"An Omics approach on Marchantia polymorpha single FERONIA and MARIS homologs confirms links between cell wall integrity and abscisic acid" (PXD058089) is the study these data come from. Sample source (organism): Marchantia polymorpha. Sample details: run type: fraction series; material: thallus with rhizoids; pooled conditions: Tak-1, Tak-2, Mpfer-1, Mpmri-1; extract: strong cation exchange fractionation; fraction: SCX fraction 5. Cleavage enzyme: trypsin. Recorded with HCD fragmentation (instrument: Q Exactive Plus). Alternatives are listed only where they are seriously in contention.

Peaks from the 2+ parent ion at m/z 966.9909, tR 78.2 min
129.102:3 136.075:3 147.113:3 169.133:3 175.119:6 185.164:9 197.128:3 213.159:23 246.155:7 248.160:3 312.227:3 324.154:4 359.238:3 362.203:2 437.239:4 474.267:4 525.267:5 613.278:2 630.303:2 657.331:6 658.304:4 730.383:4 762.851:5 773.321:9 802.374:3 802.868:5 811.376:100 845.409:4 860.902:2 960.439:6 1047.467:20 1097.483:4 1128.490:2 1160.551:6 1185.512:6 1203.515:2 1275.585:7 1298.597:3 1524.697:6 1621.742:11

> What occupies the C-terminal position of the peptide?
That is lysine (K).

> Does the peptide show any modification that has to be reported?
None to report.

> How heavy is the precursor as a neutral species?
Multiplying (m/z − 1.00728) by 2 gives a neutral mass of 1931.967 Da.

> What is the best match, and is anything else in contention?
VIVPPELGYPNNDYNTK
ID confidence: 0.99

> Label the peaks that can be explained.
y1+ at 147.113 | y2+ at 248.160 | y3+ at 362.203 | y4+ at 525.267 | y9+ at 1128.490 | y10+ at 1185.512 | y11+ at 1298.597 | y13+ at 1524.697 | y13++ at 762.851 | y14+ at 1621.742 | y14++ at 811.376 | y15++ at 860.902 | b2+ at 213.159 | b3+ at 312.227 | y1-H2O+ at 129.102 | y14-H2O++ at 802.374 | y14-NH3++ at 802.868 | a2+ at 185.164 | int VP-CO at 169.133 | int VP at 197.128 | int PPE at 324.154 | int PPEL at 437.239 | imm. Y at 136.075

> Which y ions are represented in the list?
y1, y2, y3, y4, y9, y10, y11, y13, y14 and y15.

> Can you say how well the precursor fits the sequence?
The error is +2.3 ppm relative to the theoretical m/z of 966.9887.

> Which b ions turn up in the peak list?
b2 and b3.

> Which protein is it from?
peptidylprolyl isomerase (AXG93_2899s1200, A0A176VCR8), residues 250 to 266 (shared; other genes: 1).